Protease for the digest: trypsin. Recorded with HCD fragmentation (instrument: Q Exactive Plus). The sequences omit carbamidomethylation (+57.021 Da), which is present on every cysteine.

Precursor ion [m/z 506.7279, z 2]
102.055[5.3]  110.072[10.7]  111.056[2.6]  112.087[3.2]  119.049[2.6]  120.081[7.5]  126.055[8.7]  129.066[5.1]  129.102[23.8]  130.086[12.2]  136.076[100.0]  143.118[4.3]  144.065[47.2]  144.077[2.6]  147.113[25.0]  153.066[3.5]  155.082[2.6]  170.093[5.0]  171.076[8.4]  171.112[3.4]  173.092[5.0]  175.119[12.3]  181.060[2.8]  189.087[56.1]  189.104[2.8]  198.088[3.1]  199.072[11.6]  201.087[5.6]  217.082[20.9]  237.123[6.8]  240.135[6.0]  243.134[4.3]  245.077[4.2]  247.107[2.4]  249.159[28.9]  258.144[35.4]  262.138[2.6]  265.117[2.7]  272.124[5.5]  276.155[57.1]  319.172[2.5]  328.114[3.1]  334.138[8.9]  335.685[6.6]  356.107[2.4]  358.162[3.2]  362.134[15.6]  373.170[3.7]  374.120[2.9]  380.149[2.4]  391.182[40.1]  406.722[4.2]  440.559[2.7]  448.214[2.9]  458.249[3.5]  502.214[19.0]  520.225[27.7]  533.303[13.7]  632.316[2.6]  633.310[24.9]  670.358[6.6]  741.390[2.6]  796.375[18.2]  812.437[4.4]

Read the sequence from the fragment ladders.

With a charge of 2+, the precursor at m/z 506.7279 amounts to 1011.441 Da as a neutral molecule.

y ladder as read from the C-terminus, with water plus a proton (19.018) as the base:
y1 147.113: +128.095 = K
y2 276.155: +129.042 = E
y3 391.182: +115.027 = perhaps D
y4 520.225: +129.043 = E
y5 633.310: +113.085 = L/I
y6 796.375: +163.065 = Y
Step from the last y ion to MH+: 216.07 = a gap (could be D + T, or E + S, in either order)

From a start of one proton (1.007), the b ions read from the N-terminal end:
b2 217.082: +216.075 = a gap (could be D + T, or E + S, in either order)
b3 380.149: +163.067 = Y

Sequence with mass gaps: <gap 216.075>YLE<gap 115.027>EK. Mass does not tell L from I, so L stands for either.

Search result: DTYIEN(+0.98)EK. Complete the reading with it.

216.075 = DT (calculated 216.075)
115.027 = N(+0.98) (calculated 115.027)
Its calculated mass is 1011.440 Da, and the precursor gives 1011.441.

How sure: near certain
Peak annotations: 102.055 imm E, 129.102 y1-H2O, 130.086 y1-NH3, 136.076 imm Y, 147.113 y1, 189.087 a2, 199.072 b2-H2O, 217.082 b2, 237.123 int TY-CO, 243.134 int IE, 245.077 int EN(+0.98), 247.107 int TY-H2O, 258.144 y2-H2O, 265.117 int TY, 276.155 y2, 356.107 int EN(+0.98)E-H2O, 358.162 int IEN(+0.98), 362.134 b3-H2O, 373.170 y3-H2O, 374.120 int EN(+0.98)E, 380.149 b3, 391.182 y3, 502.214 y4-H2O, 520.225 y4, 633.310 y5, 796.375 y6